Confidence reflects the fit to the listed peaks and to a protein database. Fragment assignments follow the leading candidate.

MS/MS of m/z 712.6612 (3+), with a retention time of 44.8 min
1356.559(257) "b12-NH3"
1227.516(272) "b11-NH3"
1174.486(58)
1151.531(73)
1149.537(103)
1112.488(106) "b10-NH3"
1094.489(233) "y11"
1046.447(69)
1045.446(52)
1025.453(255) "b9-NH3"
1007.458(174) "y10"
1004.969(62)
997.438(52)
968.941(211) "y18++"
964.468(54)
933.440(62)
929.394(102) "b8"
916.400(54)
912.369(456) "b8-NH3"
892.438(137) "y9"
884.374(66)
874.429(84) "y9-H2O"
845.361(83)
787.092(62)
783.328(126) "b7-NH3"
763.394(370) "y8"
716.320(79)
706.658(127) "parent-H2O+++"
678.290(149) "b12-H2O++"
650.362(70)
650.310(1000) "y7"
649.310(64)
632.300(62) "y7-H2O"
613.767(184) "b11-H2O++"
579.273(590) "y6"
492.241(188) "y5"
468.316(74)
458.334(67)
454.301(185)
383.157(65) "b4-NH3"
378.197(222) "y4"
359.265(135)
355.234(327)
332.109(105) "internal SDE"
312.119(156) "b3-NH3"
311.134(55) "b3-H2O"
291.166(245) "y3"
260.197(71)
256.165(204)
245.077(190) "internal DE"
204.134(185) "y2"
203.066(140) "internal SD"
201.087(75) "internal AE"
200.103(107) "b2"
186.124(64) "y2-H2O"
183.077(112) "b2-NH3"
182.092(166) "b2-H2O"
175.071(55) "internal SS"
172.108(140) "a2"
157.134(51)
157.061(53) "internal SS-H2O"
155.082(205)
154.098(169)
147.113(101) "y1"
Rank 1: QAEAERDELSDELASNSSGK (0.99)
Formula: C84H138N26O39
Monoisotopic mass: 2134.9614 Da
Error: +0.2 ppm
Intensity explained: 74%
Protein: Myosin heavy chain 11 (myh11a, A0A8C4HLP8)
Location: 1734-1753
Neutral mass: 2134.962 Da
Residues whose order the peaks leave open: Q1-A2, E3-E8

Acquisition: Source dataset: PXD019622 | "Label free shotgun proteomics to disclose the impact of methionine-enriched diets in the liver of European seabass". The sample was obtained from Dicentrarchus labrax. The sample: material: liver; time: 85 days of feeding. The sample was digested using trypsin. The mass spectrometer used for acquisition was Q Exactive.